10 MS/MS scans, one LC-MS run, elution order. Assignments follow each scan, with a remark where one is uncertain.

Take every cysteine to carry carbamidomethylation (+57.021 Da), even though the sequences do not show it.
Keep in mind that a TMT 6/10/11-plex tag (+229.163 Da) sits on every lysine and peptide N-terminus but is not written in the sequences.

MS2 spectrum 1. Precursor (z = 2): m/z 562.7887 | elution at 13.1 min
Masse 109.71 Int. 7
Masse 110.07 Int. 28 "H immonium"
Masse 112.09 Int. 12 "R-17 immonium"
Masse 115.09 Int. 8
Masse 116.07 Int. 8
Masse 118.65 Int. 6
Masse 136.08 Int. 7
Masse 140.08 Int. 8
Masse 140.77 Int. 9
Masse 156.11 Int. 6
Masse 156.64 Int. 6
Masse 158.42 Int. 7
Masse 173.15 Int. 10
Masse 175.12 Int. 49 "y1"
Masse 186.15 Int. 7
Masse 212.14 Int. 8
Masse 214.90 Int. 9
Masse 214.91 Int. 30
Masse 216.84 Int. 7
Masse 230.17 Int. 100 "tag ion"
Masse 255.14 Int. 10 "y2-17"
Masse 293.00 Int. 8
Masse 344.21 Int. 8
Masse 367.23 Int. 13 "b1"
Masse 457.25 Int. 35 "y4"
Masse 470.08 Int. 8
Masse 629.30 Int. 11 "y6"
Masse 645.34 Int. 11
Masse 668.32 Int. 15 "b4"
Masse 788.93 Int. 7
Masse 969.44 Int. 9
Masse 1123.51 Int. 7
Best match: HEGDANPR
Certainty: moderate, 65%

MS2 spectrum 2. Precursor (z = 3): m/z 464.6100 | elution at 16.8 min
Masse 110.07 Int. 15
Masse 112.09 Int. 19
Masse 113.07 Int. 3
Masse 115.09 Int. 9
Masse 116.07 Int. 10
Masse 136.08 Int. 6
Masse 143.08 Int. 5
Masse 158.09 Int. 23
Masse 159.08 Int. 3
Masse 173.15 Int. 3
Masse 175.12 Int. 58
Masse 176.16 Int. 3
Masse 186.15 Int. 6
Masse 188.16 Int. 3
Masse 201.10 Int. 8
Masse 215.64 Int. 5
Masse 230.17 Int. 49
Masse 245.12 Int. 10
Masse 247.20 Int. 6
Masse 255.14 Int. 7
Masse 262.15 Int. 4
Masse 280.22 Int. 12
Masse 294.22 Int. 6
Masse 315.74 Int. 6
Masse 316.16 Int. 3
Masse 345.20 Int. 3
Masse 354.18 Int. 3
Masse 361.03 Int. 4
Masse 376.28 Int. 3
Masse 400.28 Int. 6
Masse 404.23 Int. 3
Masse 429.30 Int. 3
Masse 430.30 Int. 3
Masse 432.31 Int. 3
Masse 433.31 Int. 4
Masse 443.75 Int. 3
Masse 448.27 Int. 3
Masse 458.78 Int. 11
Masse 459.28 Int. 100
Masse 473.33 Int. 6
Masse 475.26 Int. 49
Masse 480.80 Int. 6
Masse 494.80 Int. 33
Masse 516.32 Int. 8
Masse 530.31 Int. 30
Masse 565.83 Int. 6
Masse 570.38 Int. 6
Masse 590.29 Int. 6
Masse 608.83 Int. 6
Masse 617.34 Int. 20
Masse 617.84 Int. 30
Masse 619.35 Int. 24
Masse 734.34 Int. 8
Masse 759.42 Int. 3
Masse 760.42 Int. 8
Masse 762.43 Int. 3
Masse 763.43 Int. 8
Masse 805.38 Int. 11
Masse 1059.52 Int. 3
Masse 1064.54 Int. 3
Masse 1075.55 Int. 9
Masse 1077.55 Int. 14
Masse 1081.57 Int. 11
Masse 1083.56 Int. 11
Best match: no reliable match

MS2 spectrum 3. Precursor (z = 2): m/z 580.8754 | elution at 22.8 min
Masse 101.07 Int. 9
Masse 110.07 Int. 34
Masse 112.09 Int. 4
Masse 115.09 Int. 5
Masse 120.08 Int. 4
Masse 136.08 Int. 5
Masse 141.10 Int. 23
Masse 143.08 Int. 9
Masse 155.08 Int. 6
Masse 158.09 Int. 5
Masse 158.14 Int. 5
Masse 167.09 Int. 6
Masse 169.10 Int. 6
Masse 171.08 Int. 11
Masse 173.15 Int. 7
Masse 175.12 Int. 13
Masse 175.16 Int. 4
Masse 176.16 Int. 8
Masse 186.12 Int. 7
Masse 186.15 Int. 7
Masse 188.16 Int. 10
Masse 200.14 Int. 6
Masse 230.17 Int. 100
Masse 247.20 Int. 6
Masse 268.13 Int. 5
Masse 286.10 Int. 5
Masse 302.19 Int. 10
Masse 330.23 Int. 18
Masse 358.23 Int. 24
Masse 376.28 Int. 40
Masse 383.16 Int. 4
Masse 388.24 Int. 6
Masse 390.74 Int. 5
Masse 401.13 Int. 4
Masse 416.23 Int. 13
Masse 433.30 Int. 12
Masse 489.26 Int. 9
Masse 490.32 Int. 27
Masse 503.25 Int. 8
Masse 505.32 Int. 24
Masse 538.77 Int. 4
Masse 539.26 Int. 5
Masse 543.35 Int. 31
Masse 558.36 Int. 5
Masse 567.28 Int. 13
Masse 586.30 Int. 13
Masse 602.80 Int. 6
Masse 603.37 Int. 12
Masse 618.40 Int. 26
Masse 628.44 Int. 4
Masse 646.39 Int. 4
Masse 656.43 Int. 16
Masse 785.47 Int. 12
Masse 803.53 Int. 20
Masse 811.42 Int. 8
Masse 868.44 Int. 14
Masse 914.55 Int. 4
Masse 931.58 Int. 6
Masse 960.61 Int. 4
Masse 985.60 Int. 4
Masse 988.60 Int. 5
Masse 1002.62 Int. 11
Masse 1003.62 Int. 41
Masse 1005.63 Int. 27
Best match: no peptide assigned

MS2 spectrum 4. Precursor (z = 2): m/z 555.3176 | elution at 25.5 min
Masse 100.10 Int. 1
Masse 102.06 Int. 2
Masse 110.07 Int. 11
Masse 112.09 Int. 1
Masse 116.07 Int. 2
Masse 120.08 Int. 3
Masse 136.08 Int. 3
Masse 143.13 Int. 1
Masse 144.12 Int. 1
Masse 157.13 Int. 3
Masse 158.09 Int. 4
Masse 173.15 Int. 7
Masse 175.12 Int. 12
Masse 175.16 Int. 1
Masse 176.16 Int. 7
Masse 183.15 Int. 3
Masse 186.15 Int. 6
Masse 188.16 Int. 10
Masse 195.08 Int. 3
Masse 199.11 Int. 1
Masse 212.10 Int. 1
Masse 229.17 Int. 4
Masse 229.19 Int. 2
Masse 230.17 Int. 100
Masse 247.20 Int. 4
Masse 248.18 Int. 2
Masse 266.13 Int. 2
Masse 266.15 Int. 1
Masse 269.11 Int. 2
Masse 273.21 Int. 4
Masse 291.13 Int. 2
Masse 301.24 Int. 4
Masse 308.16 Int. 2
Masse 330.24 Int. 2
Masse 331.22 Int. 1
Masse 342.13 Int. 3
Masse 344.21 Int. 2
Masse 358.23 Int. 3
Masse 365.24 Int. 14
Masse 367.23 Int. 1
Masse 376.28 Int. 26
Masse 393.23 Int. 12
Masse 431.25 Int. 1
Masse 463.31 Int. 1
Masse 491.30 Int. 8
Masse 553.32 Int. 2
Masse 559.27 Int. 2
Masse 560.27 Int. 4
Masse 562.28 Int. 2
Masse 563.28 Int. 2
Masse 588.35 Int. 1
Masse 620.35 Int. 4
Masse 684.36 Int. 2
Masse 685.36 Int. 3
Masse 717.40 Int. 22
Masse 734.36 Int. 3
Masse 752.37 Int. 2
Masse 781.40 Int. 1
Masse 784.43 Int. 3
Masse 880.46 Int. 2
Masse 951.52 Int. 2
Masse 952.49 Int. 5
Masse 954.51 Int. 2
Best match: unidentified

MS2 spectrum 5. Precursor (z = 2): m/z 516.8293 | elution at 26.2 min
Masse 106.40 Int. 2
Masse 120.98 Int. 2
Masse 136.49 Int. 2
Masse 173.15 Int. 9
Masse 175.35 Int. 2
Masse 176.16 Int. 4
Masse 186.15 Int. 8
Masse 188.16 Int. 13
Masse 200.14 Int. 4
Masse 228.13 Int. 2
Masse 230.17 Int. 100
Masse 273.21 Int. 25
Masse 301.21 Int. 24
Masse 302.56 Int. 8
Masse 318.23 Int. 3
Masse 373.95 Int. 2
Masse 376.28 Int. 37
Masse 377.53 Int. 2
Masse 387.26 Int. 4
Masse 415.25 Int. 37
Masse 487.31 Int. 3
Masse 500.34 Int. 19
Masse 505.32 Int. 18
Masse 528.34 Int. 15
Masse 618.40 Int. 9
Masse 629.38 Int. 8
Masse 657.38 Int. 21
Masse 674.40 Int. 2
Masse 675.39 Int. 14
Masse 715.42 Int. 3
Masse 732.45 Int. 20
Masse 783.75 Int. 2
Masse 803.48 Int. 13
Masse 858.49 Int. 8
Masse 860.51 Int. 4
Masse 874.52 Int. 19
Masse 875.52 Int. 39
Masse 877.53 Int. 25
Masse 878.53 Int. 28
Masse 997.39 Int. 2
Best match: no confident match

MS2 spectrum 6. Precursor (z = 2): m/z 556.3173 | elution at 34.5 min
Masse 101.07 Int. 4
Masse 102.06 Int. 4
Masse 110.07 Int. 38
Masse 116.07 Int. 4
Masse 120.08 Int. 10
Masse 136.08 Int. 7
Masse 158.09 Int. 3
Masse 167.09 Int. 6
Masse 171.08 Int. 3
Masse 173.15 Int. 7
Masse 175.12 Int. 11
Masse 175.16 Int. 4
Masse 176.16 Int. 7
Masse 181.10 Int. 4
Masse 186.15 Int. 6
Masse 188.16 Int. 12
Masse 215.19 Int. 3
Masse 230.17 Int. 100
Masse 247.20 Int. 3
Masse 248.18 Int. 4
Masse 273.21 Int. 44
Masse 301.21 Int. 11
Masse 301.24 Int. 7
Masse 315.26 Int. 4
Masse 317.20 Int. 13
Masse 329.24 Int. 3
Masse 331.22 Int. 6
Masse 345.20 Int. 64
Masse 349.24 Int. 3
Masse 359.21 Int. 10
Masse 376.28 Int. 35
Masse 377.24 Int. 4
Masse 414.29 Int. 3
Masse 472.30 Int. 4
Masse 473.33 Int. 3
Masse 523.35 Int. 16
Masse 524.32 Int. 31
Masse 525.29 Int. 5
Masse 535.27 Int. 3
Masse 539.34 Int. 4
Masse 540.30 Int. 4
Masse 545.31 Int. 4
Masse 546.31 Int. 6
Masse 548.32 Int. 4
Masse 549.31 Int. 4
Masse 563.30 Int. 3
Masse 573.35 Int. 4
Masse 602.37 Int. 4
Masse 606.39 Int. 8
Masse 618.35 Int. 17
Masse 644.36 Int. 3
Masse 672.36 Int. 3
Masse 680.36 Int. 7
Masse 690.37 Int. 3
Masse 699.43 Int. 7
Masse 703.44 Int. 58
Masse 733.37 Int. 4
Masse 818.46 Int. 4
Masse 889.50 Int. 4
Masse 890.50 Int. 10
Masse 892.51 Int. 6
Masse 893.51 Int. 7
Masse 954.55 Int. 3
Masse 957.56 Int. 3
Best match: unknown

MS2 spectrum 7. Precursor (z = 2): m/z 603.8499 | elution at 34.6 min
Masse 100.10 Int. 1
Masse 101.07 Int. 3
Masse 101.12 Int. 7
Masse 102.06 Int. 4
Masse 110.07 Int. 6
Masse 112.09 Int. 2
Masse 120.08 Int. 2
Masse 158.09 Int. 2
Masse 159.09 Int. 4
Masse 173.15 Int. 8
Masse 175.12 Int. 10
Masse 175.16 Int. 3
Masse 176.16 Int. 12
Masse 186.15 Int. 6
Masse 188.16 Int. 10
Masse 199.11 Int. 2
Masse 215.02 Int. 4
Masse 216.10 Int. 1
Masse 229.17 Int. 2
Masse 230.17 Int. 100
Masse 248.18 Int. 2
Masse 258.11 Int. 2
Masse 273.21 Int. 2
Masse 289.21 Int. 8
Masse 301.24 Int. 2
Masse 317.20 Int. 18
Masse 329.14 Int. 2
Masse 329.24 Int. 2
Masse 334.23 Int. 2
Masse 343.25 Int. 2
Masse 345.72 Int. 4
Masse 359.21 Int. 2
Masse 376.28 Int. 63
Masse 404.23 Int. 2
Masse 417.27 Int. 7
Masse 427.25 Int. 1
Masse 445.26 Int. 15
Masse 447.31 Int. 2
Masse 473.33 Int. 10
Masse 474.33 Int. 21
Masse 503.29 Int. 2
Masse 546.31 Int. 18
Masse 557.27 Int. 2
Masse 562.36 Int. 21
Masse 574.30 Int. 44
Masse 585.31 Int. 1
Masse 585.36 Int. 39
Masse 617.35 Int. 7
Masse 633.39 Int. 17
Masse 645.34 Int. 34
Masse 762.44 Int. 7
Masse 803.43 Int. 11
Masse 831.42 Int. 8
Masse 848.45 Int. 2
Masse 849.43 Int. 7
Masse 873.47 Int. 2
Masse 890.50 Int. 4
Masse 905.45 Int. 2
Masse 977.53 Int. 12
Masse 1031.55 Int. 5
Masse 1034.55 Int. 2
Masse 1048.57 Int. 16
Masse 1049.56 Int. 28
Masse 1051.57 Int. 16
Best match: no confident match

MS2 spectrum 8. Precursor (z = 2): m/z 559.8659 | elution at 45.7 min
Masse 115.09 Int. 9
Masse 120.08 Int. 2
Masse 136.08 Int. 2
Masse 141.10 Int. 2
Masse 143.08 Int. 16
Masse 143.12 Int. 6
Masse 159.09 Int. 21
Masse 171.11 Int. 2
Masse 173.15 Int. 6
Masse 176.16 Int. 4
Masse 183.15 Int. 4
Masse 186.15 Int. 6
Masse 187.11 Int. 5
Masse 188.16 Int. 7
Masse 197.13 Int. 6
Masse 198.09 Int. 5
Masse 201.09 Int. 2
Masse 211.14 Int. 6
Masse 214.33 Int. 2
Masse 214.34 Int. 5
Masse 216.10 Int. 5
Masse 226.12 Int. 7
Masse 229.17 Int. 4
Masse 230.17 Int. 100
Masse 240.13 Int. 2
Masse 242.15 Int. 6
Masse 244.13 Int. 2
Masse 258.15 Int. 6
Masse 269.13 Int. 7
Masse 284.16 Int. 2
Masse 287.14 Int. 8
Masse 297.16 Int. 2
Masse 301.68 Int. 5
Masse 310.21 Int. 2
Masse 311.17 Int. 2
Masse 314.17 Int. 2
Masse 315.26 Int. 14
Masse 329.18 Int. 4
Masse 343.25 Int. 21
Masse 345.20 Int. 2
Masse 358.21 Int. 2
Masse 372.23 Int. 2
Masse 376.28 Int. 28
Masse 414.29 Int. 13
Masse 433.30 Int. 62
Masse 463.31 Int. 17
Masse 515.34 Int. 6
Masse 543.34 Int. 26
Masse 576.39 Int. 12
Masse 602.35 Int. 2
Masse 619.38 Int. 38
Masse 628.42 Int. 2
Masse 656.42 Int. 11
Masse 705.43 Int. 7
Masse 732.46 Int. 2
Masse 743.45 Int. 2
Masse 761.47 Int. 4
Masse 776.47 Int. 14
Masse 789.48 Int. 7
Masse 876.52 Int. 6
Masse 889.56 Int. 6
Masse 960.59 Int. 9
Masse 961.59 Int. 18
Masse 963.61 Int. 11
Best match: unidentified

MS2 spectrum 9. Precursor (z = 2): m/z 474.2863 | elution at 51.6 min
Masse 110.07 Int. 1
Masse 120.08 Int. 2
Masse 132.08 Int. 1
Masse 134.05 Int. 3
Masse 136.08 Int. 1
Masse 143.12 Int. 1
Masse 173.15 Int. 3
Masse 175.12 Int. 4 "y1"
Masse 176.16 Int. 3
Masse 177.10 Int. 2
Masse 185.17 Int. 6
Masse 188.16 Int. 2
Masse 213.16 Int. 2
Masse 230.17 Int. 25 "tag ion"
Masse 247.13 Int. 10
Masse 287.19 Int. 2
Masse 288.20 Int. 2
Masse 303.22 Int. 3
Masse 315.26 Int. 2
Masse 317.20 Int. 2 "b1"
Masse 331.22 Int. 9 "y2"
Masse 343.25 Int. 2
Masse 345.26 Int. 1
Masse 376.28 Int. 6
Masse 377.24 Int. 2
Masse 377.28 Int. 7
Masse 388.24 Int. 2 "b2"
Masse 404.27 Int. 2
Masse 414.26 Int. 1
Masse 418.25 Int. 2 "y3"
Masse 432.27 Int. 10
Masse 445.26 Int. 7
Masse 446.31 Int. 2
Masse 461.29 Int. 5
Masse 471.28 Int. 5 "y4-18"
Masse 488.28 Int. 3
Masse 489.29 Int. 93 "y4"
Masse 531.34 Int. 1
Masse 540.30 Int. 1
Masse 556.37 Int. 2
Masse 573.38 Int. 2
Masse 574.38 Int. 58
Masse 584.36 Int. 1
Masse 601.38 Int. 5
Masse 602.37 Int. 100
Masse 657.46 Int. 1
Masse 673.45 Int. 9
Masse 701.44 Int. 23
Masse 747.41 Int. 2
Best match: SAAASRR
Certainty: moderate, 65%

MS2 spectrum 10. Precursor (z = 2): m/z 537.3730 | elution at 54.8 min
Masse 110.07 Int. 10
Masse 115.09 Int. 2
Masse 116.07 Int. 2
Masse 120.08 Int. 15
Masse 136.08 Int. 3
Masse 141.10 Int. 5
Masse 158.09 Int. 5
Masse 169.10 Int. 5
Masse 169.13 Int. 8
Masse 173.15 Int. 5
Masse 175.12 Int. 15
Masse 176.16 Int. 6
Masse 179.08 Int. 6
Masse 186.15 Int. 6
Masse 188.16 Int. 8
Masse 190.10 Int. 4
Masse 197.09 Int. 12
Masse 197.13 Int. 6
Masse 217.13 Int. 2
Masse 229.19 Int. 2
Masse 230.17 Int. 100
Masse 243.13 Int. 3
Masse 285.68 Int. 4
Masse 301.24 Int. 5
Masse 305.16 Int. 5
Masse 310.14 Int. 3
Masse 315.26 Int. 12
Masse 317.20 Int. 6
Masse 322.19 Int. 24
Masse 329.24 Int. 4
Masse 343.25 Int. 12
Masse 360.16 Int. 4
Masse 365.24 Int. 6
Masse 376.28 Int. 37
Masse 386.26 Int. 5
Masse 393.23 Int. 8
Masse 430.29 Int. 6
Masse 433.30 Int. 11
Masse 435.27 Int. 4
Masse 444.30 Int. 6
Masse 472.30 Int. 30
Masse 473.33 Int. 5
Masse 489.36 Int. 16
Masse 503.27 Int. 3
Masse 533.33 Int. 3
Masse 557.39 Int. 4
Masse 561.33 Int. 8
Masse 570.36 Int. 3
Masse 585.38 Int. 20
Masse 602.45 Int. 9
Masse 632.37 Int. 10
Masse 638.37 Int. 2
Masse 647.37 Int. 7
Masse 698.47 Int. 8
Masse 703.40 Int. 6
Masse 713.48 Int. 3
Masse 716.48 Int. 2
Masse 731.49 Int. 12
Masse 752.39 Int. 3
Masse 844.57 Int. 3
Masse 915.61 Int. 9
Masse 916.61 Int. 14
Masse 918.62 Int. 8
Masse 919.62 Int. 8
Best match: no confident match

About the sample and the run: Sample organism: Mus musculus. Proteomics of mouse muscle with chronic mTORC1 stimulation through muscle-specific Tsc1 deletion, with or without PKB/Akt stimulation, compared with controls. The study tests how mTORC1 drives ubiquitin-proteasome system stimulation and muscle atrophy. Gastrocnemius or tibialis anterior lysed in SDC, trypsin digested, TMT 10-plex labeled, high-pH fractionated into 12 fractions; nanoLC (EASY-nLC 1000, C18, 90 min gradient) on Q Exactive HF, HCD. Conditions of this sample: material: skeletal muscle. Digested with trypsin. Acquired on Q Exactive HF.